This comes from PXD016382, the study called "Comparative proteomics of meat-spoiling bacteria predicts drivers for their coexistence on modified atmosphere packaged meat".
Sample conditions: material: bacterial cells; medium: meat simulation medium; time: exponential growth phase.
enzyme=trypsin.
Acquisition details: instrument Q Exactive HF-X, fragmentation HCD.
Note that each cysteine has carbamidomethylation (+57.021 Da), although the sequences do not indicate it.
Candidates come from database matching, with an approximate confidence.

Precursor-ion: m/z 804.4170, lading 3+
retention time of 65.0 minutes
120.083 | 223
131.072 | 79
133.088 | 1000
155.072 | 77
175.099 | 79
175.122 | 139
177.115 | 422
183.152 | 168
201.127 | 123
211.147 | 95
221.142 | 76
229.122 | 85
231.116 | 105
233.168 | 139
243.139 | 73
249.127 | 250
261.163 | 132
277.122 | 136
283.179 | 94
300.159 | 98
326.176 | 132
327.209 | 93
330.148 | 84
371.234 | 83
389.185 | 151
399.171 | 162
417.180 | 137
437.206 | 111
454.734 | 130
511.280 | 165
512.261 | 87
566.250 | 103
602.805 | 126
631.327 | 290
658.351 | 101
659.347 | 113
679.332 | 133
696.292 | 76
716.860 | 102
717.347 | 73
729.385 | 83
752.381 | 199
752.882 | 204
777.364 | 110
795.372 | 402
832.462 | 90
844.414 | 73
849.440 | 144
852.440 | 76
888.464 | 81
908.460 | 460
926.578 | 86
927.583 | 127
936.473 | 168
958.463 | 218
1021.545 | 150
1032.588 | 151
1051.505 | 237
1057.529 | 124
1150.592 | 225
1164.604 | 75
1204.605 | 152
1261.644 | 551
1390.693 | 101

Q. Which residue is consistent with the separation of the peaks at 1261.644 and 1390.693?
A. A gap of 129.049 fits glutamate (E), residue mass 129.043.

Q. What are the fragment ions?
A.
y1	175.122
y3	437.206
y4	566.250
y5	679.332
y7	849.440
y8	936.473
y9	1051.505
y11	1261.644
y11^2	631.327
y12	1390.693
b7	795.372
b8	908.460
b8^2	454.734
b9	1021.545
b9^2	511.280
b10	1150.592
b7-H2O	777.364
b7-H2O^2	389.185
internal PLD	326.176
internal SGLL	371.234

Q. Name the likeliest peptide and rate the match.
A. HLDNESVLIEPLDSGLLEMMR (prob. 0.99)

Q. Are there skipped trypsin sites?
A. Zero.

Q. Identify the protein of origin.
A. Antitermination protein BlgG (CNY62_04790, A0A1D2KK67, Brochothrix thermosphacta), residues 218 to 238; number of other genes with the same peptide: 1.